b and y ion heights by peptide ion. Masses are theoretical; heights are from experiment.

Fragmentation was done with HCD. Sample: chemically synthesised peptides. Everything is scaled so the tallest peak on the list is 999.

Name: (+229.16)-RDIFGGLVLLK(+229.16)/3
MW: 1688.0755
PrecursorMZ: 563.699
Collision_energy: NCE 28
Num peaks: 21
245.184 30 y2^2+
251.153 130 b2^2+
301.726 60 y3^2+
307.695 10 b3^2+
351.260 40 y4^2+
376.276 360 y1
381.229 20 b4^2+
409.740 20 b5^2+
438.250 50 b6^2+
489.360 549 y2
494.793 350 b7^2+
544.327 999 b8^2+
600.869 759 b9^2+
602.444 519 y3
657.411 240 b10^2+
701.512 100 y4
814.596 10 y5
875.494 10 b6
988.578 50 b7
1087.646 30 b8
1188.792 20 y9

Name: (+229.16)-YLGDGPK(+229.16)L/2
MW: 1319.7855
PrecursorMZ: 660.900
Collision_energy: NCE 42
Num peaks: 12
393.234 539 b1
506.318 170 b2
563.339 130 b3
586.413 150 y3
595.353 30 b7^2+
643.434 999 y4
678.366 759 b4
735.387 110 b5
758.461 50 y5
815.482 160 y6
832.440 10 b6
928.567 110 y7

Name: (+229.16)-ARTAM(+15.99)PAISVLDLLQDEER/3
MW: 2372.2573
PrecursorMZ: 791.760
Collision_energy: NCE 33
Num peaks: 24
175.119 461 y1
304.162 307 y2
388.718 230 b5^2+
433.204 384 y3
472.763 615 b7^2+
529.305 768 b8^2+
548.231 230 y4
572.821 692 b9^2+
622.355 461 b10^2+
676.290 384 y5
678.897 307 b11^2+
736.411 999 b12^2+
776.429 154 b5
789.374 538 y6
792.953 307 b13^2+
849.495 154 b14^2+
902.458 615 y7
971.037 77 b16^2+
1017.485 615 y8
1035.559 77 b17^2+
1100.080 230 b18^2+
1130.569 461 y9
1229.637 154 y10
1316.669 307 y11

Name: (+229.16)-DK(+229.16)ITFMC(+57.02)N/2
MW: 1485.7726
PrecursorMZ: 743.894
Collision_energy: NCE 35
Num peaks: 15
133.061 80 y1
293.091 490 y2
345.197 390 b1
424.132 70 y3
458.797 829 b4^2+
532.331 999 b5^2+
571.200 10 y4
597.852 579 b6^2+
677.867 270 b7^2+
702.455 110 b2
815.539 90 b3
916.587 90 b4
1063.655 100 b5
1142.590 40 y7
1194.696 50 b6

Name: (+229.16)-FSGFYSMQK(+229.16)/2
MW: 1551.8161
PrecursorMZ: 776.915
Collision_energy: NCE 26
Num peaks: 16
376.276 869 y1
377.239 989 b1
464.271 440 b2
504.334 500 y2
521.292 240 b3
635.375 360 y3
668.361 659 b4
722.407 689 y4
831.424 470 b5
885.470 689 y5
918.456 370 b6
1032.539 290 y6
1049.496 380 b7
1089.560 619 y7
1176.592 999 y8
1177.555 929 b8

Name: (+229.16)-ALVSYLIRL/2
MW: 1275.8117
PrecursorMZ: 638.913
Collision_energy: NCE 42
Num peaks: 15
288.203 219 y2
301.207 780 b1
401.287 125 y3
414.291 656 b2
513.360 531 b3
514.371 156 y4
573.366 125 b8^2+
600.392 999 b4
677.434 62 y5
763.455 905 b5
764.466 406 y6
863.535 281 y7
876.539 500 b6
976.619 187 y8
989.623 94 b7

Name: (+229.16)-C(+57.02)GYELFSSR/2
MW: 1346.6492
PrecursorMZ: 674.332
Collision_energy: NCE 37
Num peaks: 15
175.119 619 y1
262.151 90 y2
349.183 90 y3
390.201 210 b1
447.222 150 b2
496.251 100 y4
609.336 330 y5
610.286 240 b3
738.378 110 y6
739.328 999 b4
852.412 609 b5
901.441 130 y7
958.463 290 y8
999.481 180 b6
1086.513 70 b7

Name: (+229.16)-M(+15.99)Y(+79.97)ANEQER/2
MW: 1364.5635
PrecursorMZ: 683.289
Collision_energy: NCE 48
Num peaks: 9
175.119 999 y1
304.162 120 y2
377.206 80 b1
432.220 290 y3
561.263 110 y4
620.235 80 b2
675.306 60 y5
746.343 110 y6
989.372 50 y7

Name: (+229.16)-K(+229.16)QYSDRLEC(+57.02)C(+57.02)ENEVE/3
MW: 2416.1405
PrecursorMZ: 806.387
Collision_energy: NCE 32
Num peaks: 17
148.060 454 y1
247.129 363 y2
294.218 61 b1^2+
358.247 61 b2^2+
439.779 61 b3^2+
483.295 30 b4^2+
540.808 272 b5^2+
587.428 61 b1
618.859 91 b6^2+
739.922 212 b8^2+
819.937 61 b9^2+
899.953 61 b10^2+
964.474 333 b11^2+
1021.495 605 b12^2+
1080.609 61 b5
1086.017 999 b13^2+
1135.551 61 b14^2+

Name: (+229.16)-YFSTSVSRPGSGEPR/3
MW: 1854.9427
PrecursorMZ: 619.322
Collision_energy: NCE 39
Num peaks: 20
175.119 180 y1
272.172 999 y2
350.175 40 y7^2+
393.234 90 b1
458.236 10 y4
540.302 50 b2
545.268 20 y5
564.791 10 y11^2+
579.311 80 b8^2+
602.289 40 y6
627.334 50 b3
658.831 20 y13^2+
699.342 250 y7
728.382 90 b4
732.365 50 y14^2+
792.896 350 b13^2+
815.414 100 b5
841.423 30 b14^2+
914.482 20 b6
1001.514 20 b7

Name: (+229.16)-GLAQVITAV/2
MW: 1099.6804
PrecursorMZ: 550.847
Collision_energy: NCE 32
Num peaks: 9
118.086 60 y1
189.123 170 y2
290.171 80 y3
400.276 50 b2
471.313 140 b3
599.371 969 b4
698.440 999 b5
811.524 260 b6
912.572 80 b7

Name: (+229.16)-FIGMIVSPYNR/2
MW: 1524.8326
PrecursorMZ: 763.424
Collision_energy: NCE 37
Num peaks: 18
175.119 470 y1
289.162 70 y2
377.239 999 b1
490.255 10 y8^2+
490.323 380 b2
547.344 350 b3
549.278 230 y4
636.310 200 y5
678.385 659 b4
735.378 250 y6
791.469 579 b5
848.462 160 y7
890.537 370 b6
977.569 280 b7
979.503 110 y8
1036.524 619 y9
1149.609 509 y10
1351.728 110 b10

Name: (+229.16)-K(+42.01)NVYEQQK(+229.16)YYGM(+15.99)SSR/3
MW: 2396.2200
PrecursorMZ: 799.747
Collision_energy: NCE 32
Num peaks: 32
175.119 490 y1
257.663 20 b2^2+
262.151 270 y2
307.197 70 b3^2+
349.183 230 y3
388.729 60 b4^2+
400.276 699 b1
453.250 40 b5^2+
496.218 20 y4
514.319 450 b2
553.240 70 y5
613.387 579 b3
618.816 60 y8^2+
682.845 40 y9^2+
716.303 70 y6
746.874 190 y10^2+
759.938 999 b8^2+
776.450 430 b4
811.396 60 y11^2+
841.469 559 b9^2+
879.367 80 y7
892.927 90 y12^2+
905.493 410 b5
923.001 320 b10^2+
942.462 50 y13^2+
951.512 260 b11^2+
999.483 170 y14^2+
1025.029 80 b12^2+
1033.552 120 b6
1068.545 30 b13^2+
1112.061 90 b14^2+
1161.610 80 b7